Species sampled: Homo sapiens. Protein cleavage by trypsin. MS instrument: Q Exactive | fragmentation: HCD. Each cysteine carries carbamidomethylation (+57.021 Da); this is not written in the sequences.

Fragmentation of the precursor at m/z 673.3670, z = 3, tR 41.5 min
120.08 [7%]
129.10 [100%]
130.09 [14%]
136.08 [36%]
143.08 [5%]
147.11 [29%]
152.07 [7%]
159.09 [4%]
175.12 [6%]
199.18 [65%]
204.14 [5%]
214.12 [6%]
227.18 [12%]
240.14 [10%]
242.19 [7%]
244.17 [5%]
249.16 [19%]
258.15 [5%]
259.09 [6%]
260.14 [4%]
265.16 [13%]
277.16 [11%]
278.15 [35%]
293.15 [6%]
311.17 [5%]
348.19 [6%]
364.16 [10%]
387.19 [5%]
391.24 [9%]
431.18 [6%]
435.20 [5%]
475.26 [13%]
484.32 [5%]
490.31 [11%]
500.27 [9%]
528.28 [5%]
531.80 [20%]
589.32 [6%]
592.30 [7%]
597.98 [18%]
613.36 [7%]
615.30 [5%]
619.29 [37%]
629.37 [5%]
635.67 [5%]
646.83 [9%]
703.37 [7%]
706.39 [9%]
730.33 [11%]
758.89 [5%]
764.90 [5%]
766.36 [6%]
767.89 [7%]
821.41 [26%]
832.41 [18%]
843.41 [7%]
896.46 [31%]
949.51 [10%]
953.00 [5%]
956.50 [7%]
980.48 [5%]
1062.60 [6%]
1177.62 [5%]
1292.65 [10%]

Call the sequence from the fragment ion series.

The neutral mass calculated from the precursor m/z 673.3670 and charge 3+ is 2017.079 Da.

y series, read from the C-terminus, starting from water plus a proton (19.018):
y1 147.11: +128.09 = K
y2 278.15: +131.04 = M
y3 391.24: +113.09 = L/I
y4 490.31: +99.07 = V
y6 706.39: +216.08 = possibly D + T, or E + S (order not shown)
y7 821.41: +115.02 = D
y8 949.51: +128.10 = K
y9 1062.60: +113.09 = L/I
y10 1177.62: +115.02 = D
y11 1292.65: +115.03 = perhaps D
MH+ minus the last y ion: 725.44 = residues left unassigned

b series, N-terminal end first, starting from the mass of a proton (1.007):
b2 227.18: +226.17 = perhaps L/I + L/I
b4 484.32: +257.14 = possibly E + K, or R + T (order not shown)
b5 613.36: +129.04 = E
b ion 956.50: +343.14 = residues left unassigned

b 613.36 plus y 1292.65 differs from the neutral mass plus two protons by 113.08 = L/I

The steps fix {226.17}{257.14}EL{115.03}DLKD{216.08}VLMK, where a mass stands for residues that they leave open. Mass does not tell L from I, so L stands for either.

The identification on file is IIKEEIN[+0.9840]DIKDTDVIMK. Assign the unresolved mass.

226.17: II, 226.168 by calculation
257.14: KE, 257.138 by calculation
115.03: N[+0.9840], 115.027 by calculation
216.08: TD, 216.075 by calculation
Total: 2017.065 Da calculated, 2017.079 Da from the precursor.

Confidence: 0.99
Fragment annotation: {"129.10": "y1-H2O", "130.09": "y1-NH3", "147.11": "y1", "199.18": "a2", "227.18": "b2", "240.14": "KE-H2O internal", "242.19": "IK internal", "258.15": "KE internal", "259.09": "EE internal", "260.14": "y2-H2O", "278.15": "y2", "387.19": "KEE internal", "391.24": "y3", "431.18": "DTDV internal", "475.26": "y8++", "484.32": "b4", "490.31": "y4", "500.27": "IKEE internal", "531.80": "y9++", "589.32": "y10++", "597.98": "y15+++", "613.36": "b5", "635.67": "y16+++", "646.83": "y11++", "703.37": "y12++", "706.39": "y6", "758.89": "y13-H2O++", "764.90": "b13++", "767.89": "y13++", "821.41": "y7", "832.41": "y14++", "896.46": "y15++", "949.51": "y8", "953.00": "y16++", "956.50": "b8", "1062.60": "y9", "1177.62": "y10", "1292.65": "y11"}